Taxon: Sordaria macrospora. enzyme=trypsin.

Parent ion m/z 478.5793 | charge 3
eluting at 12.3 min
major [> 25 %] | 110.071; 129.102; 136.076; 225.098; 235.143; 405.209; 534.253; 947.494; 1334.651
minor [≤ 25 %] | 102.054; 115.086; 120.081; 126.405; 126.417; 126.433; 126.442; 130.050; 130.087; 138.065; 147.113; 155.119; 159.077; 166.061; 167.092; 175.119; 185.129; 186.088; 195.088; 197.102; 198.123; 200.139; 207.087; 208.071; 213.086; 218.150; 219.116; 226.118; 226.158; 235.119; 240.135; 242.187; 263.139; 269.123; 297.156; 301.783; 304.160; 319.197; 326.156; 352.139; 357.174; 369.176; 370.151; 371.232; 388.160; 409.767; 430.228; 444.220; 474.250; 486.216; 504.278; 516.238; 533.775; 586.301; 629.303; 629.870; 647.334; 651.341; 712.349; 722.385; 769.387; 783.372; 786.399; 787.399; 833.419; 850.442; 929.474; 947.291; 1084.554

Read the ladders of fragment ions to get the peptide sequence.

A precursor at m/z 478.5793 with charge 3+ means a neutral mass of 1432.716 Da.

y ions read from the C-terminal end; the starting point is water plus a proton (19.018):
y1 147.113: +128.095 = K
y2 218.150: +71.037 = A
y3 319.197: +101.047 = T
y5 504.278: +185.081 = tentatively A + N, or G + Q, order unknown
y6 651.341: +147.063 = F
y7 722.385: +71.044 = A
y8 850.442: +128.057 = Q
y9 947.494: +97.052 = P
y10 1084.554: +137.060 = H
y12 1334.651: +250.097 = tentatively S + Y, order unknown
Subtract the last y ion from the whole peptide (MH+): 99.07 = V

b series from the N-terminal end, starting value H+ (1.007):
b2 263.139: +262.132 = tentatively V + Y, order unknown
b ion 783.372: +520.233 = a gap that this step does not resolve

Across the two ladders, b 263.139 to the complement of y 1334.651: 163.06 = Y
Across the two ladders, b 263.139 to the complement of y 1084.554: 87.04 = S

What the steps support is VYSHPQAF[185.081 Da]TAK; they leave the rest open.

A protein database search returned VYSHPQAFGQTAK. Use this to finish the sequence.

- GQ: calculated 185.080, observed 185.081
The whole peptide comes to 1432.710 Da, against 1432.716 measured.

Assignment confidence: almost certain
Interpreted peaks: [(110.071, "imm. H"), (120.081, "imm. F"), (129.102, "y1-H2O"), (130.087, "y1-NH3"), (136.076, "imm. Y"), (147.113, "y1"), (186.088, "int(GQ)"), (197.102, "int(SH-CO)"), (198.123, "int(PQ-CO)"), (200.139, "y2-H2O"), (207.087, "int(SH-H2O)"), (218.150, "y2"), (225.098, "int(SH)"), (226.118, "int(PQ)"), (235.119, "int(HP)"), (235.143, "a2"), (263.139, "b2"), (297.156, "int(PQA)"), (319.197, "y3"), (370.151, "int(YSH-H2O)"), (388.160, "int(YSH)"), (430.228, "y4-NH3"), (444.220, "int(PQAF)"), (474.250, "y9 2+"), (504.278, "y5"), (533.775, "y10-H2O 2+"), (586.301, "y11 2+"), (629.303, "int(PQAFGQ)"), (651.341, "y6"), (722.385, "y7"), (783.372, "b7"), (833.419, "y8-NH3"), (850.442, "y8"), (947.494, "y9"), (1084.554, "y10"), (1334.651, "y12")]
Likely also present: LKEAETNLETER, charge 3, m/z 478.25; its peaks: y1 175.119, b2 242.187, y2 304.160, y3 405.209, y4 534.253, y5 647.334, b7 786.399